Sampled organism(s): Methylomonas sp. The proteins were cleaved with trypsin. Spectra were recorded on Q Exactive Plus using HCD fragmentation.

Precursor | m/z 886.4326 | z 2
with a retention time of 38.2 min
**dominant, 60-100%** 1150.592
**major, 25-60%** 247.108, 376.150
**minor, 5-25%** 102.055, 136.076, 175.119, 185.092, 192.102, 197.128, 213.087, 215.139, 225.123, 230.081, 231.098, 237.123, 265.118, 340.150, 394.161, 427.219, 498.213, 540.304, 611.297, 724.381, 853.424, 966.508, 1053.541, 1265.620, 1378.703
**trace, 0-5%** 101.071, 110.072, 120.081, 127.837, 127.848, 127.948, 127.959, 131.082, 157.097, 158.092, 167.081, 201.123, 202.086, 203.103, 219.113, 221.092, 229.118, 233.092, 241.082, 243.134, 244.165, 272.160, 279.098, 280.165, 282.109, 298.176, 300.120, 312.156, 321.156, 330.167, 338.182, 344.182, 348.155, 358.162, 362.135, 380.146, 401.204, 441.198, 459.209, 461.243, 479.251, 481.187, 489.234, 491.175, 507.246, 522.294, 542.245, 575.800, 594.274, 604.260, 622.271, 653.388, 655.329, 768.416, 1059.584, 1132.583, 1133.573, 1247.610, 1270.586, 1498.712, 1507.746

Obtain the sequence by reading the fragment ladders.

Precursor at m/z 886.4326 and 2+, hence neutral mass 1770.851 Da.

Take water plus a proton (19.018) as the start and read the y series from the C-terminus:
y1 175.119: +156.101 = R
y2 338.182: +163.063 = Y
y3 498.213: +160.031 = C(+57.02)
y4 611.297: +113.084 = L/I
y5 724.381: +113.084 = L/I
y6 853.424: +129.043 = E
y7 966.508: +113.084 = L/I
y8 1053.541: +87.033 = S
y9 1150.592: +97.051 = P
y10 1265.620: +115.028 = D
y11 1378.703: +113.083 = L/I
y12 1507.746: +129.043 = E
Subtracting the last y ion from MH+: 264.11 = a gap consistent with T + Y

The b series goes from the N-terminus, and its starting value is a proton (1.007):
b2 265.118: +264.111 = a gap consistent with T + Y
b3 394.161: +129.043 = E
b4 507.246: +113.085 = L/I
b5 622.271: +115.025 = D

These singly charged ions give only part of the sequence: <gap 264.111>ELDPSLELLC[Carbamidomethyl]YR. L is written for L/I.

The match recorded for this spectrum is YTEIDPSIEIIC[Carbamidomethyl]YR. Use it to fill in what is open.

The gap of 264.111 is YT, calculated 264.111.
The whole peptide comes to 1770.850 Da, against 1770.851 measured.

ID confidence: very high, 99%
Fragment assignments:
102.055 immonium E
136.076 immonium Y
157.097 int(PS-CO)
158.092 y_1-NH3
167.081 int(PS-H2O)
175.119 y_1
185.092 int(PS)
201.123 int(SI)
203.103 int(TE-CO)
213.087 int(DP)
215.139 int(EI-CO)
225.123 int(EI-H2O)
229.118 int(ID)
231.098 int(TE)
237.123 a_2
243.134 int(EI)
247.108 b_2-H2O
265.118 b_2
280.165 int(PSI-H2O)
282.109 int(DPS-H2O)
298.176 int(PSI)
300.120 int(DPS)
312.156 int(SIE-H2O)
321.156 y_2-NH3
330.167 int(SIE)
338.182 y_2
340.150 int(EID-H2O)
344.182 int(TEI)
358.162 int(EID)
376.150 b_3-H2O
394.161 b_3
427.219 int(PSIE)
459.209 int(TEID)
479.251 a_4
481.187 y_3-NH3
489.234 b_4-H2O
498.213 y_3
507.246 b_4
540.304 int(PSIEI)
575.800 y_9 2+
594.274 y_4-NH3
604.260 b_5-H2O
611.297 y_4
622.271 b_5
653.388 int(PSIEII)
724.381 y_5
853.424 y_6
966.508 y_7
1053.541 y_8
1132.583 y_9-H2O
1133.573 y_9-NH3
1150.592 y_9
1247.610 y_10-H2O
1265.620 y_10
1378.703 y_11
1507.746 y_12